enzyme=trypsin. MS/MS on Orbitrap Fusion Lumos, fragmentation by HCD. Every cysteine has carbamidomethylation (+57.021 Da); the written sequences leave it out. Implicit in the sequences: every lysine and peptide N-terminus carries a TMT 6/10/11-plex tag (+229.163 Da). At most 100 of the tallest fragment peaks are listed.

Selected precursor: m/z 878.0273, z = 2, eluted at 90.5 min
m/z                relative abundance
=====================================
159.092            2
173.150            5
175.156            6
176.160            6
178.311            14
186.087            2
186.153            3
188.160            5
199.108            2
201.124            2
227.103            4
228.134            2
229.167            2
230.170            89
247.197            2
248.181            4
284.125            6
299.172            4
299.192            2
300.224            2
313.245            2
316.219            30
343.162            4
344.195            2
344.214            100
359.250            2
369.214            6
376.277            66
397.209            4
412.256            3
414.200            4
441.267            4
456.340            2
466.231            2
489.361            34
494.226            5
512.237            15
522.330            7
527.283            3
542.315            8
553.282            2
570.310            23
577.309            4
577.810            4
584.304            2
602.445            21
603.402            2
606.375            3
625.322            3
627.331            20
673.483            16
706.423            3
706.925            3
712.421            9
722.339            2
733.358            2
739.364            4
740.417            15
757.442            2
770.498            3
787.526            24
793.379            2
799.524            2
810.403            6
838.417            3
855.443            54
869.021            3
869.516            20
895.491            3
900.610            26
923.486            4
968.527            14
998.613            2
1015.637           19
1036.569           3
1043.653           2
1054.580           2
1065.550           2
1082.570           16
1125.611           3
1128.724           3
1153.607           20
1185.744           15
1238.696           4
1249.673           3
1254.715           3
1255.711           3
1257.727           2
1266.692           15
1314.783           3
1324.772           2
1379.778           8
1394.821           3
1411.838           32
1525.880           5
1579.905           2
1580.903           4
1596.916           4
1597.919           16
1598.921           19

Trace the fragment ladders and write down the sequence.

In neutral form, the 2+ precursor at m/z 878.0273 has a mass of 1754.040 Da.

In the y series, reading runs from the C-terminus and begins at water plus a proton (19.018):
y1 376.277: +357.259 = K(+229.16)
y2 489.361: +113.084 = L/I
y3 602.445: +113.084 = L/I
y4 673.483: +71.038 = A
y5 787.526: +114.043 = N
y6 900.610: +113.084 = L/I
y7 1015.637: +115.027 = D
y8 1128.724: +113.087 = L/I
y9 1185.744: +57.020 = G
y10 1314.783: +129.039 = E
y11 1411.838: +97.055 = P
Whole peptide (MH+) minus the last y ion: 343.21 = N with the terminal +229.16

From the N-terminus, the b series, with one proton (1.007) as its origin:
b1 344.214: +343.207 = N with the terminal +229.16
b2 441.267: +97.053 = P
b3 570.310: +129.043 = E
b4 627.331: +57.021 = G
b5 740.417: +113.086 = L/I
b6 855.443: +115.026 = D
b7 968.527: +113.084 = L/I
b8 1082.570: +114.043 = N
b9 1153.607: +71.037 = A
b10 1266.692: +113.085 = L/I
b11 1379.778: +113.086 = L/I
Subtracting water and the last b ion from MH+: 357.26 = K(+229.16)

With a calculated mass of 1754.034 Da, NPEGIDINALIK is the matched peptide. The masses do not tell L from I, so that choice is not read from the ladders.

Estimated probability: 0.99
Peak annotations: 186.09 = internal NA | 199.11 = internal PE-CO | 227.10 = internal PE | 228.13 = internal IN | 230.17 = whole tag | 284.13 = internal PEG | 299.17 = internal INA | 316.22 = a1 | 343.16 = internal DIN | 344.21 = b1 | 359.25 = y1-NH3 | 376.28 = y1 | 397.21 = internal PEGI | 412.26 = internal INAL | 414.20 = internal DINA | 441.27 = b2 | 489.36 = y2 | 512.24 = internal PEGID | 542.32 = a3 | 553.28 = b3-NH3 | 570.31 = b3 | 602.45 = y3 | 625.32 = internal PEGIDI | 627.33 = b4 | 673.48 = y4 | 706.42 = y11²⁺ | 706.93 = y11²⁺+i | 712.42 = a5 | 740.42 = b5 | 770.50 = y5-NH3 | 787.53 = y5 | 838.42 = b6-NH3 | 855.44 = b6 | 869.02 = parent-H2O²⁺ | 869.52 = parent-NH3²⁺ | 900.61 = y6 | 968.53 = b7 | 998.61 = y7-NH3 | 1015.64 = y7 | 1054.58 = a8 | 1065.55 = b8-NH3 | 1082.57 = b8 | 1125.61 = a9 | 1128.72 = y8 | 1153.61 = b9 | 1185.74 = y9 | 1238.70 = a10 | 1249.67 = b10-NH3 | 1266.69 = b10 | 1314.78 = y10 | 1379.78 = b11 | 1394.82 = y11-NH3 | 1411.84 = y11